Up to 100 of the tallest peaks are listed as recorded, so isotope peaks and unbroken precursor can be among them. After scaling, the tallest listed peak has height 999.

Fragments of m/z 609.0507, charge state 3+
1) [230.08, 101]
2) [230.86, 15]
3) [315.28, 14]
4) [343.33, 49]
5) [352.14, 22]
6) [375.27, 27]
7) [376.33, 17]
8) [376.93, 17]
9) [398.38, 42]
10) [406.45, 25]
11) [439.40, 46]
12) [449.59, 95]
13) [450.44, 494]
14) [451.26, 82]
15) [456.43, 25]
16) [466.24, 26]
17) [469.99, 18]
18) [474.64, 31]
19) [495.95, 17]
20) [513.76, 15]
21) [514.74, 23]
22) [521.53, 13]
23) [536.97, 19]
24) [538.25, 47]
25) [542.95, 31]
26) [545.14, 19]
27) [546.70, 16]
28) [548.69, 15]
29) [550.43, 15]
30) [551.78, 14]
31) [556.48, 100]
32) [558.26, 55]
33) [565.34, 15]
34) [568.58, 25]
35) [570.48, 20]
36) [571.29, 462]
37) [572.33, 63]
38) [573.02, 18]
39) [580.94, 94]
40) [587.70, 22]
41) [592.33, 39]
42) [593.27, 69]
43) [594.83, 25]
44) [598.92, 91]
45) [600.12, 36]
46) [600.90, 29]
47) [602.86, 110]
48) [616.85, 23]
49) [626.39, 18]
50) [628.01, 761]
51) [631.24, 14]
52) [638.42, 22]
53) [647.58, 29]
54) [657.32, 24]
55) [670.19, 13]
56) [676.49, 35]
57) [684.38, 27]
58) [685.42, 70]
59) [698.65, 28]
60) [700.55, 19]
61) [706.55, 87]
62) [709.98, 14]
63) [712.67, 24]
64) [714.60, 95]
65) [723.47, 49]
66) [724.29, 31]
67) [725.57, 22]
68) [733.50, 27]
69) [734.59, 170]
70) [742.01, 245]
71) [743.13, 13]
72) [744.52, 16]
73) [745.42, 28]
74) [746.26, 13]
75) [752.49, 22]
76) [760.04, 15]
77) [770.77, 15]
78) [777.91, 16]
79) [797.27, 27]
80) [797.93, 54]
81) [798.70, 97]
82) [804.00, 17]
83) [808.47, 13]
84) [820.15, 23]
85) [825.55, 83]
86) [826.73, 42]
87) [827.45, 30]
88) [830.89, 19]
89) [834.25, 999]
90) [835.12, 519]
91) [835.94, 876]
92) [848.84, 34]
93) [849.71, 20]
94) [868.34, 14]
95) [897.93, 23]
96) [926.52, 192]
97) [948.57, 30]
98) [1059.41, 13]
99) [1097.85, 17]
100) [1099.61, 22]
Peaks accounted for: 343.33 -> b1 | 456.43 -> b2 | 571.29 -> b3 or y6 2+ | 628.01 -> y7 2+ | 684.38 -> b4 | 685.42 -> y8 2+ | 725.57 -> b9 2+ | 733.50 -> y2 | 742.01 -> y9 2+ | 948.57 -> b6
Suggested sequence: [TMT6plex]-ILDLIESGK[TMT6plex]K[TMT6plex] with a sodium ion in place of a proton (+21.982 Da); the site is not settled
P(correct): 90%
Close rivals: none found
Measured neutral mass: 1824.130 Da

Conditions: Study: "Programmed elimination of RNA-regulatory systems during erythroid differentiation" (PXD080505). Species listed for the study: Homo sapiens and Mus musculus. The sample: material: sorted blood reticulocytes; method: TMT multiplexed, SPS-MS3 with FAIMS; fraction: BPRP fraction 07. Digestion of the proteins employed trypsin. Spectra were acquired by CID fragmentation. The fragment scans are low resolution (about ±0.5 m/z).